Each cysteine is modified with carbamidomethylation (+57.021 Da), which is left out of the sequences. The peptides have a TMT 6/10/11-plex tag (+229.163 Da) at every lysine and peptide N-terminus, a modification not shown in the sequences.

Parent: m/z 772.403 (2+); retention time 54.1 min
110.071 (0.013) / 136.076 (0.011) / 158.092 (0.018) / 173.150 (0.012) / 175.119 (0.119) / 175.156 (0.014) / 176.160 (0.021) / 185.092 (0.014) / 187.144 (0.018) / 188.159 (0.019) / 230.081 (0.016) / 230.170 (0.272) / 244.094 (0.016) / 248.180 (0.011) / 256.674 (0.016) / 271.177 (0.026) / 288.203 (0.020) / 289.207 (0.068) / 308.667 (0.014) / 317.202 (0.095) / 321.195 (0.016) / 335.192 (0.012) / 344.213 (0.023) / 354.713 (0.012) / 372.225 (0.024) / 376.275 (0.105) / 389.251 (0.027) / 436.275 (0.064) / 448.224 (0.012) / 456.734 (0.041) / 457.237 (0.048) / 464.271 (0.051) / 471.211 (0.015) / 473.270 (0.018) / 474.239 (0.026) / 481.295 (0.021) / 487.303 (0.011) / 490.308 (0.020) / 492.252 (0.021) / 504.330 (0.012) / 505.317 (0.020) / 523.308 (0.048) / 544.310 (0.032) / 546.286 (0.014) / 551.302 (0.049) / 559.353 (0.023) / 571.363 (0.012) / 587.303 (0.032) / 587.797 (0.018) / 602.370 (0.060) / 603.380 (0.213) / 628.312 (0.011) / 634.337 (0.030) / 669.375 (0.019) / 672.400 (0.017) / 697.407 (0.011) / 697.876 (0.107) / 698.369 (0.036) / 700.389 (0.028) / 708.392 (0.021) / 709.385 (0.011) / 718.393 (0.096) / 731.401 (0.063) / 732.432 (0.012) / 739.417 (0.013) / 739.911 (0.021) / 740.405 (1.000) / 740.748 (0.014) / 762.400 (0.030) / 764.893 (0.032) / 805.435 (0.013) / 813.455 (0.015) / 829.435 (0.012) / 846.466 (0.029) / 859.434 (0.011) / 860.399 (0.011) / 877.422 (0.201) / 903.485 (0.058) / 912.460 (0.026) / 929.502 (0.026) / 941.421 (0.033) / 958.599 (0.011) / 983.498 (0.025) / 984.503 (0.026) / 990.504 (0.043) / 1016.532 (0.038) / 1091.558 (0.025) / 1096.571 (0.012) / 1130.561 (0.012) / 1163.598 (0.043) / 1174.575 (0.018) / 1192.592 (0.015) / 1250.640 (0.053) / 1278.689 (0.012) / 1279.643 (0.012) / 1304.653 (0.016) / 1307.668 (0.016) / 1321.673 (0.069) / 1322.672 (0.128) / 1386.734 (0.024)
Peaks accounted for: y1 at 175.119, y2 at 288.203, y3 at 389.251, y5 at 603.380, y7 at 846.466, b1 at 317.202, b2 at 464.271, b3 at 551.302, b6 at 941.421, y1-NH3 at 158.092, y2-NH3 at 271.177, y3-NH3 at 372.225, y4-NH3 at 473.270, y7-NH3 at 829.435, y8-CH4SO at 929.502, y9-CH4SO at 1016.532, y10-CH4SO at 1163.598, b4-CH4SO at 634.337, b5-CH4SO at 762.400, b6-CH4SO at 877.422, b7-CH4SO at 990.504, b8-CH4SO at 1091.558, a1 at 289.207, a2 at 436.275, a3 at 523.308, p-CH4SO 2+ at 740.405, whole tag at 230.170
Top candidate: SFSM[Oxidation]QDLTTIR (0.99)
Chemical formula: C63[13C]4H111N16[15N]O22S | Monoisotopic mass: 1542.7915 Da | Share of listed intensity explained: 58% | Cleavages seen: 8 of 10

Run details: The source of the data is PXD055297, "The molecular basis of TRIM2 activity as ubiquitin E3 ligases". The study's record names Homo sapiens and Mus musculus. Sample conditions: method: TMT isobaric labelling, high pH reversed-phase fractionation, nanoLC-MS/MS DDA; fraction: fraction 10. The protein sample was treated with trypsin for digestion. Fragmentation technique: HCD.